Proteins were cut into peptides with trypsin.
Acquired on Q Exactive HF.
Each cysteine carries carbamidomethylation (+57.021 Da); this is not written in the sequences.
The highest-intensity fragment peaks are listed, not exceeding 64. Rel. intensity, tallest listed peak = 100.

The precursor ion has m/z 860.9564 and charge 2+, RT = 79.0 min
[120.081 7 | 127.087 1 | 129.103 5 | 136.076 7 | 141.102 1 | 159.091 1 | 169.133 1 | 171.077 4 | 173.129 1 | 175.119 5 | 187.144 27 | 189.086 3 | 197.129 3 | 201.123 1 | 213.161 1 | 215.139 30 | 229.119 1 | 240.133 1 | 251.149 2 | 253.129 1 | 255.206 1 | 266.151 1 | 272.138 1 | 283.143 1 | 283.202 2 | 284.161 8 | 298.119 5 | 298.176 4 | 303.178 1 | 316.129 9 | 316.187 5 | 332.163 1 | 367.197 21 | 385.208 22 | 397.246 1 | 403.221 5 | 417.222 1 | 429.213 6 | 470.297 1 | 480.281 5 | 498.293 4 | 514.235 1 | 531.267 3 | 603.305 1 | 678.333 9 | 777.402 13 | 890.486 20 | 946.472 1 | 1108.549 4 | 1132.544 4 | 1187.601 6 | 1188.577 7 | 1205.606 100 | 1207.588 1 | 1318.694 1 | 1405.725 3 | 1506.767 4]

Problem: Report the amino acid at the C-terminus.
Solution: Arginine, written R.

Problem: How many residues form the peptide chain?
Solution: Residue count: 14.

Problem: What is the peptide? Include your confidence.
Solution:
1. TITSIPW[+31.9898]IVFNNQR - very likely

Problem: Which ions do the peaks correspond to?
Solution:
Imm-F: 120.081
Imm-W: 159.091
int. TS-H2O: 171.077
int. SI-CO: 173.129
y(1): 175.119
a(2): 187.144
int. TS: 189.086
b(2)-H2O: 197.129
int. SI: 201.123
int. IV: 213.161
b(2): 215.139
b(3)-H2O: 298.176
y(2): 303.178
int. PW[+31.9898]: 316.129
b(3): 316.187
int. W[+31.9898]I: 332.163
b(4)-H2O: 385.208
b(4): 403.221
y(3): 417.222
int. IPW[+31.9898]: 429.213
b(5)-H2O: 498.293
y(4)-NH3: 514.235
y(4): 531.267
y(9)++: 603.305
y(5): 678.333
y(6): 777.402
y(7): 890.486
y(8): 1108.549
y(9)-NH3: 1188.577
y(9): 1205.606
y(10): 1318.694
y(11): 1405.725
y(12): 1506.767

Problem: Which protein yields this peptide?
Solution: Uncharacterized protein (DPMN_037633, A0A9D4MFQ2), residues 78 to 91.

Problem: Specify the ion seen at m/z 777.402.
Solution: m/z 777.402, ion y(6), the last 6 residues (VFNNQR), charge 1+.

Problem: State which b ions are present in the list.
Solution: b2, b3 and b4.

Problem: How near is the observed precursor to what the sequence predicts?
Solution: Taking 860.9545 as the calculated m/z, the error equals +2.2 ppm.